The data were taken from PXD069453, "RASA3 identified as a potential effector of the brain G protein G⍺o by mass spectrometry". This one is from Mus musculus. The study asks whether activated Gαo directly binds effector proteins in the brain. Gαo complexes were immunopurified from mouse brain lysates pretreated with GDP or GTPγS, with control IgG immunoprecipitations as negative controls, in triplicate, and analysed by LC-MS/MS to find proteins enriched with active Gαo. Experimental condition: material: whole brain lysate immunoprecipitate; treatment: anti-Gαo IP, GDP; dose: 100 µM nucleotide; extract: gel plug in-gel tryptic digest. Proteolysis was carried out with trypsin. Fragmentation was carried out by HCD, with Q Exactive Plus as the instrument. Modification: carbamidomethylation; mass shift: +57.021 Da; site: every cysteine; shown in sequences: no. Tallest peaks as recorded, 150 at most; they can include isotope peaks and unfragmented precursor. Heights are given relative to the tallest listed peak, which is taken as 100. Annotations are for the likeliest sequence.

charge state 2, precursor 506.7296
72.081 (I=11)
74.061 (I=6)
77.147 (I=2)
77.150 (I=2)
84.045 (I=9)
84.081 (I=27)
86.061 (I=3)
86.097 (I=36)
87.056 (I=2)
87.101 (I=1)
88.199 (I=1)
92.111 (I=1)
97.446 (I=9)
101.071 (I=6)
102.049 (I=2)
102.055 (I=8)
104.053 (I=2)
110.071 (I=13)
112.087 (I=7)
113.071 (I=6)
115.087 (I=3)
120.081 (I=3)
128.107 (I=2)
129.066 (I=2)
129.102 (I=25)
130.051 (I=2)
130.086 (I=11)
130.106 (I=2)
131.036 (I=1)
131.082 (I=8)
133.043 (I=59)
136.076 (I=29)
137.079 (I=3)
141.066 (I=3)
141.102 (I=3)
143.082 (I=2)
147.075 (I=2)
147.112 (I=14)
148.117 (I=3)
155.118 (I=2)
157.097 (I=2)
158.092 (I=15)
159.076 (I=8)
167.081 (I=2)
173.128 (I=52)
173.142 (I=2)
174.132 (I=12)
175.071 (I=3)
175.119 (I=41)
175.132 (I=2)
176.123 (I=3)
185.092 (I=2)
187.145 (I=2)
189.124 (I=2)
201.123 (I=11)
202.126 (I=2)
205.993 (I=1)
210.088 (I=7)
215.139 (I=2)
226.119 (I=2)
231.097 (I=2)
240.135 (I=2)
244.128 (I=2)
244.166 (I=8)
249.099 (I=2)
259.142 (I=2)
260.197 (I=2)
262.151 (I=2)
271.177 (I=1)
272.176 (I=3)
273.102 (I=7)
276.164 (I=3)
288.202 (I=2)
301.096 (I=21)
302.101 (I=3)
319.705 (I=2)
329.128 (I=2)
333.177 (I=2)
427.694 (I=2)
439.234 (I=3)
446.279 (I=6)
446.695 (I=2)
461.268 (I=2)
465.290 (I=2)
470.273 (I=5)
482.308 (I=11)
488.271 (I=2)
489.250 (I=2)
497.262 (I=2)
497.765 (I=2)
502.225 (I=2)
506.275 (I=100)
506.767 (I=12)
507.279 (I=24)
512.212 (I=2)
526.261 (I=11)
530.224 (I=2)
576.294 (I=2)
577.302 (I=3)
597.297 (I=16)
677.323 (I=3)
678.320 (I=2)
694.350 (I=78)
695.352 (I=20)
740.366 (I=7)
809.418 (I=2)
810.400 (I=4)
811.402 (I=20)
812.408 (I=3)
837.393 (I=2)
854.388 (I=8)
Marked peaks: immonium T = 74.061 | immonium R-NH3 = 112.087 | a2 = 131.082 | immonium C(cam) = 133.043 | immonium Y = 136.076 | immonium Y M+1 = 137.079 | b2-H2O = 141.066 | y1-NH3 = 158.092 | b2 = 159.076 | y1 = 175.119 | y1 M+1 = 176.123 | y2-NH3 = 259.142 | y2 = 276.164 | b3-H2O = 301.096 | b3-H2O M+1 = 302.101 | internal CPA = 329.128 | y7++ = 427.694 | y3 = 439.234 | y4 = 526.261 | y5 = 597.297 | y6-NH3 = 677.323 | y6-NH3 M+1 = 678.320 | y6 = 694.350 | y6 M+1 = 695.352 | y7 = 854.388
Leading candidate: GTCPASYTR (0.99)
Modifications: only the fixed ones
Elemental formula: C41H65N13O15S
Monoisotopic mass: 1011.4444 Da
Mass error: +0.3 ppm
Backbone bonds with an ion: 7 of 8
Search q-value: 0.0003
Residues the ladder does not order: G1-T2